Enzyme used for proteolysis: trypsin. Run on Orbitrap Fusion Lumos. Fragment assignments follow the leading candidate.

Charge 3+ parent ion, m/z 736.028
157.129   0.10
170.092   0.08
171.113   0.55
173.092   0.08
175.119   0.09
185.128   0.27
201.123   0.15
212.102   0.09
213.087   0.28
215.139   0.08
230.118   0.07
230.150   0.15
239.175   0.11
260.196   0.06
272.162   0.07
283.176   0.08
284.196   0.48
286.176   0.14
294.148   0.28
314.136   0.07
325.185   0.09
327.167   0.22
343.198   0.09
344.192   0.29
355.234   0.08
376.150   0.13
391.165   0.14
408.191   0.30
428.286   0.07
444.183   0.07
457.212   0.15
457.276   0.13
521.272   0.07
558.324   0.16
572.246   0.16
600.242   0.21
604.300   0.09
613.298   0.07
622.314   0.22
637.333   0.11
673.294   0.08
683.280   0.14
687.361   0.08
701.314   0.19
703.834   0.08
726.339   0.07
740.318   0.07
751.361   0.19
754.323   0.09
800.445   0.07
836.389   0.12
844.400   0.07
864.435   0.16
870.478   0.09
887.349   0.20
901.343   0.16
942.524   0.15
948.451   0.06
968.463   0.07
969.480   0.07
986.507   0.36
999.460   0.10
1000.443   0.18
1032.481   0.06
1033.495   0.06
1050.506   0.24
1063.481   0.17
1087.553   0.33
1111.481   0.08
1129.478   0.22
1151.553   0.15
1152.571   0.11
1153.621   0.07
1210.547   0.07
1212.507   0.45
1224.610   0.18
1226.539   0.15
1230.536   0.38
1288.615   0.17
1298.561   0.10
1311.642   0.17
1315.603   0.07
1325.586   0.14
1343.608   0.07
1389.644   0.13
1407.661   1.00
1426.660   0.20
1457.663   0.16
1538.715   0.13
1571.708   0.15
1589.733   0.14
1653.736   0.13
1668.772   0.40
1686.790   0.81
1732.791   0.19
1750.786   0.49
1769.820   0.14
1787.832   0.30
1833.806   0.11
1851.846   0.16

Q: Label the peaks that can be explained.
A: y2+ +M[Oxidation]K (294.148), y3+ +N (408.191), y4+ +L (521.272), y5+ +T (622.314), y6+ +E (751.361), y7+ +L (864.435), y9+ +GE (1050.506), y10+ +T (1151.553), y11+ +H (1288.615), y13+ +YS (1538.715), y14+ +D (1653.736), y15+ +P (1750.786), y16+ +T (1851.846), b2+ +GI (171.113), b3+ +L (284.196), b4+ +A (355.234), y2-CH4SO+ (230.150), y3-CH4SO+ (344.192), y3-NH3+ (391.165), y4-CH4SO+ (457.276), y5-CH4SO+ (558.324), y6-CH4SO+ (687.361), y7-CH4SO+ (800.445), y9-CH4SO+ (986.507), y9-NH3+ (1033.495), y10-CH4SO+ (1087.553), y11-CH4SO+ (1224.610), y12-CH4SO+ (1311.642), y14-CH4SO+ (1589.733), y15-CH4SO+ (1686.790), y15-H2O+ (1732.791), y16-CH4SO+ (1787.832), y16-H2O+ (1833.806), b18-NH3++ (948.451), internal LAT (286.176), internal TPD (314.136), internal PDY (376.150), internal PDYSH (600.242)

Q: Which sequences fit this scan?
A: GILATPDYSHTGELETLNM[Oxidation]K, probability 0.99

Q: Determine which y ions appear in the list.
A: y2, y3, y4, y5, y6, y7, y9, y10, y11, y13, y14, y15 and y16.

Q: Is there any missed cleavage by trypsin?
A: Missed sites: 0.

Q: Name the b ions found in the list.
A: b2, b3 and b4.